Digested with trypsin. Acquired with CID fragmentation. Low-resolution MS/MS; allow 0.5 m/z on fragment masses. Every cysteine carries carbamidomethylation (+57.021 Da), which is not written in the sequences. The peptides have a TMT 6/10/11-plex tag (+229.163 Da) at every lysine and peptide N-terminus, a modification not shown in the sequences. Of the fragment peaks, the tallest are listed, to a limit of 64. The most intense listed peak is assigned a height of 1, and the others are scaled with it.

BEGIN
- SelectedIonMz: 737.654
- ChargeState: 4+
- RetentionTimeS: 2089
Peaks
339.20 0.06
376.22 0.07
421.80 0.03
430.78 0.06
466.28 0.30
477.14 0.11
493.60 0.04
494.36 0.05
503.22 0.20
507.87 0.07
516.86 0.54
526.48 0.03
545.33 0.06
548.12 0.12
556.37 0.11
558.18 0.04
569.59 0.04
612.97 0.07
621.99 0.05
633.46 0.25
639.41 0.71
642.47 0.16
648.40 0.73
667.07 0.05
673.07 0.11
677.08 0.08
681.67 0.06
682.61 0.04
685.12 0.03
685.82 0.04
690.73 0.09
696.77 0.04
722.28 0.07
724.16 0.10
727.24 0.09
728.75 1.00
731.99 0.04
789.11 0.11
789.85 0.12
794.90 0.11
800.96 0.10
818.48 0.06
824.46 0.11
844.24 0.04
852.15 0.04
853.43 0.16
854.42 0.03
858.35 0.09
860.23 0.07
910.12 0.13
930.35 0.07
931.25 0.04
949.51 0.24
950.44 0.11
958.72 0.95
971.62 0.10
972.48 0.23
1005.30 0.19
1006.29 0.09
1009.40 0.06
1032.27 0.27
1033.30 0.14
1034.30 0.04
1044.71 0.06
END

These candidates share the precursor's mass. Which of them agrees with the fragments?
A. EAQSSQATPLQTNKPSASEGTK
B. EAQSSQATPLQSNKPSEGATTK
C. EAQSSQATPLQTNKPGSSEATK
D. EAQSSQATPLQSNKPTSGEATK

C, that is, EAQSSQATPLQTNKPGSSEATK. Matched b and y ions: 22 for A, 18 for B, 25 for C and 21 for D.

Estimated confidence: firm, 99%
Labelled peaks: 958.72 [y14^2+], 639.41 [y14^3+], 516.86 [b8^2+], 466.28 [b7^2+], 1032.27 [b8], 949.51 [y14-H2O^2+], 972.48 [b14^2+], 503.22 [y8^2+], 1005.30 [y8], 853.43 [y12^2+], 1033.30 [b8 isotope], 910.12 [y13^2+], 789.85 [y11^2+], 548.12 [y3], 673.07 [y15^3+], 477.14 [y2], 1006.29 [y8 isotope], 727.24 [b12-H2O^2+], 860.23 [b6], 376.22 [y1], 558.18 [b3], 685.82 [b11^2+]